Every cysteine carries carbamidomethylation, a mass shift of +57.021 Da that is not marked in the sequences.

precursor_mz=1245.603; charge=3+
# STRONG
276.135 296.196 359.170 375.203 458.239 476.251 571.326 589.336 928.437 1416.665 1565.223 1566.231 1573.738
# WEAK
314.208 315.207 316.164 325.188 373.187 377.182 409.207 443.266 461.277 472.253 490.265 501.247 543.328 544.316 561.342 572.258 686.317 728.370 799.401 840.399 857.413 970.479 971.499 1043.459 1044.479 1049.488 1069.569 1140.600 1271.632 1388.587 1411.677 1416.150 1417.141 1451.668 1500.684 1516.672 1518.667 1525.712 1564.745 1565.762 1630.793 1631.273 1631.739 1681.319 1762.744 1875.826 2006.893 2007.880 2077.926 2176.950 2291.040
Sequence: VFQTLPFAGQNLELVAMLMDKTEDDELNYFDK
Probability: 99%
Modified residues: none | Chemical formula: C168H256N38O54S2 | Theoretical neutral mass: 3733.7896 Da | Share of listed intensity explained: 61% | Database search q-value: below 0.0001 | Protein match: Cystatin domain-containing protein (NEMVEDRAFT_v1g188037, A7SC06) | Location: 69-100 | Protein's organism: Nematostella vectensis
Peak annotations: 276.135 int FQ; 316.164 int PFA; 359.170 int FQT-H2O; 373.187 int PFAG; 375.203 b(3); 377.182 int FQT; 409.207 y(3); 458.239 b(4)-H2O; 476.251 b(4); 490.265 int FQTL; 501.247 int PFAGQ; 561.342 a(5); 571.326 b(5)-H2O; 589.336 b(5); 686.317 y(5); 799.401 y(6); 928.437 y(7); 1043.459 y(8); 1388.587 y(11); 1416.150 y(24)++; 1451.668 y(25)++; 1516.672 y(12); 1564.745 y(27)-H2O++; 1565.223 y(27)-NH3++; 1573.738 y(27)++; 1631.739 y(13); 1762.744 y(14); 1875.826 y(15); 2006.893 y(16); 2007.880 y(16) M+1; 2077.926 y(17); 2176.950 y(18)

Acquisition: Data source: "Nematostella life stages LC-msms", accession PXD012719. The sample was taken from Nematostella vectensis. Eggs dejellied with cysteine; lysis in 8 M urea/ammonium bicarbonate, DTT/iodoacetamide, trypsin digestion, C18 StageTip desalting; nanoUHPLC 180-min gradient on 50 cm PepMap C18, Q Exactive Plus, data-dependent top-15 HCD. The peptides come from proteins digested with trypsin. Fragmentation: HCD.